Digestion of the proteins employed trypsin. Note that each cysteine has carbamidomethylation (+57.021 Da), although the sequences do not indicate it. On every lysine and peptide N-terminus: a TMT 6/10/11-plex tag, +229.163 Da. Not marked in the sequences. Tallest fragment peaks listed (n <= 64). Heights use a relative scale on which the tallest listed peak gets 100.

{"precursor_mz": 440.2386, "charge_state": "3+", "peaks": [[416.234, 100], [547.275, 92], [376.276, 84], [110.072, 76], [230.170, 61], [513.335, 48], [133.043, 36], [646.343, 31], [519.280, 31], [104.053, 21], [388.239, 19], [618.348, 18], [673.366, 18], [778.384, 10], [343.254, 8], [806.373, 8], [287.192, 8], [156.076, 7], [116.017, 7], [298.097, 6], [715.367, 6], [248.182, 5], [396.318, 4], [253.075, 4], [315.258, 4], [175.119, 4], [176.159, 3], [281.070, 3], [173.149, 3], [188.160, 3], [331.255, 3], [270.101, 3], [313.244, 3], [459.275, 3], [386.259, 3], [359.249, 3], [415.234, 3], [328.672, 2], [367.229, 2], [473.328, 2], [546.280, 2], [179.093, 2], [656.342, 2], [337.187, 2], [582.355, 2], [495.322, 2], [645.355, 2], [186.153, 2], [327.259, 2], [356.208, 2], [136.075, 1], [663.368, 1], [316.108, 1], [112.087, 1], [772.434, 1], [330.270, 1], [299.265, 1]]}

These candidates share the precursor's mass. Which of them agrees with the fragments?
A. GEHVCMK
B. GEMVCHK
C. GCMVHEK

Answer B: GEMVCHK. b and y ion matches: 3 for A, 10 for B and 2 for C.

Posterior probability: 0.99
Peak labels: 104.05 (imm. M), 110.07 (imm. H), 133.04 (imm. C(cam)), 230.17 (tag ion), 270.10 (internal-CH-CO), 287.19 (b1), 298.10 (internal-CH), 328.67 (y3-NH3^2), 337.19 (y3^2), 359.25 (y1-NH3), 376.28 (y1), 388.24 (a2), 416.23 (b2), 495.32 (y2-H2O), 513.34 (y2), 519.28 (a3), 547.28 (b3), 618.35 (a4), 646.34 (b4), 656.34 (y3-NH3), 673.37 (y3), 772.43 (y4), 778.38 (a5), 806.37 (b5)